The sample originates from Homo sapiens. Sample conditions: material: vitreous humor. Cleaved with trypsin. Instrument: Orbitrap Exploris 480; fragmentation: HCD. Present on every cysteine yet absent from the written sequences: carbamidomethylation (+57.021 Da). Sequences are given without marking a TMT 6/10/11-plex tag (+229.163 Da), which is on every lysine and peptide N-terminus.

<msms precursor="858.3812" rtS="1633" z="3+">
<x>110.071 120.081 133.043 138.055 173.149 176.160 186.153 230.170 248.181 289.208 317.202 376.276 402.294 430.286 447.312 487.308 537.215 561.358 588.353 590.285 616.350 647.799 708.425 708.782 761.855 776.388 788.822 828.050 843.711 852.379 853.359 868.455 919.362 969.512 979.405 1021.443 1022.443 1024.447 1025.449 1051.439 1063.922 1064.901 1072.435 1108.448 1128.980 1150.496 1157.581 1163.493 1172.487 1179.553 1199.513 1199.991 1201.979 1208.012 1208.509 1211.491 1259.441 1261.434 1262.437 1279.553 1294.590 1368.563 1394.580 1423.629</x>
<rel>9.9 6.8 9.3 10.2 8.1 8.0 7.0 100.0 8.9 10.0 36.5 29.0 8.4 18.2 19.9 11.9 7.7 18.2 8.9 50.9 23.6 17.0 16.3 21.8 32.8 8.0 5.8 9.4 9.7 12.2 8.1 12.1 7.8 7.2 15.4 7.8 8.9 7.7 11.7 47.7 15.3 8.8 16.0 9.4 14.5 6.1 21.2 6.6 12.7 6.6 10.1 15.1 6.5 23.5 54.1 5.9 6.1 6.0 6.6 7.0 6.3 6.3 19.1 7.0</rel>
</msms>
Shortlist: no peptide assigned
Measured neutral mass: 2572.122 Da